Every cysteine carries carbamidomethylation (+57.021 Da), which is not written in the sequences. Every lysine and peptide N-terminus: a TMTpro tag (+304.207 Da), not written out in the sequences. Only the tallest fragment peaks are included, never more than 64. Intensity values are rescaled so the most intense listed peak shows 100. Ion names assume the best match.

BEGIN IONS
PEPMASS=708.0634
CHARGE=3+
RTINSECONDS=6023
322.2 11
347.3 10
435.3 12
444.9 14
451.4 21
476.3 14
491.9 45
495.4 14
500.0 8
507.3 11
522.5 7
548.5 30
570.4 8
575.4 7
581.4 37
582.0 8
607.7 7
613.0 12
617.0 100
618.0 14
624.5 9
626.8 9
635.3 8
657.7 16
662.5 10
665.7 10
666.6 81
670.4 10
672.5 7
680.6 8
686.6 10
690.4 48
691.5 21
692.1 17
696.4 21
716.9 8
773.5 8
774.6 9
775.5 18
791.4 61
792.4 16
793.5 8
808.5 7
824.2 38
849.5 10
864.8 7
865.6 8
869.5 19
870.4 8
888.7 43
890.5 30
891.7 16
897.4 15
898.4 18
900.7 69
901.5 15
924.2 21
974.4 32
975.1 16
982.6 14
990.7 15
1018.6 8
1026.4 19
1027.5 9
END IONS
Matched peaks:
| m/z | ion |
|---|---|
| 347.3 | y3+ |
| 476.3 | y4+ |
| 575.4 | y5+ |
| 581.4 | b8++ |
| 617.0 | b9++ |
| 662.5 | b3+ |
| 666.6 | b10++ |
| 672.5 | y6-H2O+ |
| 690.4 | y6+ |
| 691.5 | y6+ isotope |
| 716.9 | b11++ |
| 773.5 | y7-H2O+ |
| 774.6 | b12++ |
| 775.5 | b4+ |
| 791.4 | y7+ |
| 792.4 | y7+ isotope |
| 824.2 | b13++ |
| 888.7 | b14++ or b5+ |
| 890.5 | y8+ |
| 891.7 | y8+ isotope |
| 924.2 | b15++ |
| 974.4 | b16++ |
| 1018.6 | y10+ |
What it could be:
- MLLLLTDGAVTDVEATR	99%
Modifications: only the fixed ones
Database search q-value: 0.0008
Precursor neutral mass: 2121.168 Da
Order not shown by the fragments: M1-L3, L5-D7

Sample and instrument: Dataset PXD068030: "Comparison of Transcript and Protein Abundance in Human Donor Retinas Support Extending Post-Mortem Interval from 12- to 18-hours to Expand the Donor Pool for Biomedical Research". Organism: Homo sapiens. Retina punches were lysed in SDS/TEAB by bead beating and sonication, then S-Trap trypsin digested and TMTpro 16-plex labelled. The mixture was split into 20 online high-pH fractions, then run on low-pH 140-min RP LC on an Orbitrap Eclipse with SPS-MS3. Recorded for this sample: material: retina (macular punch inferior to fovea); mixed in multiplex: post-mortem interval 12 h and 18 h, 7 donors; fraction: high pH fraction 30% acetonitrile. The enzyme used for digestion was trypsin. Mass spectrometer Orbitrap Eclipse, fragmentation CID. Fragment m/z values are accurate only to about 0.5.